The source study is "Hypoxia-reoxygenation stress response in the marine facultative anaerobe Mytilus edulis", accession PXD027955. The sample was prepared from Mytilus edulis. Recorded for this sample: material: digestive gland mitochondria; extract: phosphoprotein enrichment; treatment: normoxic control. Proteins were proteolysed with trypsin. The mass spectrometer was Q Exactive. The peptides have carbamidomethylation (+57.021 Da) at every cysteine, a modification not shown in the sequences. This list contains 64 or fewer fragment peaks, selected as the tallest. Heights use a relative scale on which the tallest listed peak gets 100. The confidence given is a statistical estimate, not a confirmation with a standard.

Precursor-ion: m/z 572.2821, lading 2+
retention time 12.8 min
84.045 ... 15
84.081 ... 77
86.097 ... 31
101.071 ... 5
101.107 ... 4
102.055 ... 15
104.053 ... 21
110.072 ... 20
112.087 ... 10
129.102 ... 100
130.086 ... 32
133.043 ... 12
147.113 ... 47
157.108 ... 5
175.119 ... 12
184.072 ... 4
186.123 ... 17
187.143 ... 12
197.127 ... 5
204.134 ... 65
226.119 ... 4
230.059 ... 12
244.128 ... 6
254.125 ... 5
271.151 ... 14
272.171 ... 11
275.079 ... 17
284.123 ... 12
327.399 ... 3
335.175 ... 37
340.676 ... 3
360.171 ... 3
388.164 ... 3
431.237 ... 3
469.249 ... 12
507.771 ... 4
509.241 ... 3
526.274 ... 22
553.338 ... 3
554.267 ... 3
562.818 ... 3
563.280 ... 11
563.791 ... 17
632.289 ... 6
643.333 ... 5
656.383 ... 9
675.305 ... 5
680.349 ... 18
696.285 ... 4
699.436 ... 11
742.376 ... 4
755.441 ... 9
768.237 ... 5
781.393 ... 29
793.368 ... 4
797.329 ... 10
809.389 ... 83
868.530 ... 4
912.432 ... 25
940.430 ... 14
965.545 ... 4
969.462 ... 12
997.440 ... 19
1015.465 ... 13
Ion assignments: 84.045 is immonium E-H2O, 84.081 is immonium K-NH3, 101.107 is immonium K, 102.055 is immonium E, 104.053 is immonium M, 112.087 is immonium R-NH3, 129.102 is y1-H2O, 130.086 is y1-NH3, 147.113 is y1, 186.123 is y2-H2O, 204.134 is y2, 254.125 is b2-NH3, 271.151 is b2, 284.123 is internal PGE, 335.175 is y3, 340.676 is b7 2+, 469.249 is b4, 509.241 is b5-NH3, 526.274 is b5, 563.280 is prec-H2O 2+, 675.305 is y7, 680.349 is b7, 781.393 is a8, 809.389 is b8, 912.432 is a9, 940.430 is b9, 969.462 is a10, 997.440 is b10
Candidate: RNPTGPGEMGK (confidence 0.99)
Share of listed intensity explained: 72%; Bonds covered: 7 of 10; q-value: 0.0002; Stretches of unproven order: R1-N2, P3-T4, P6-G7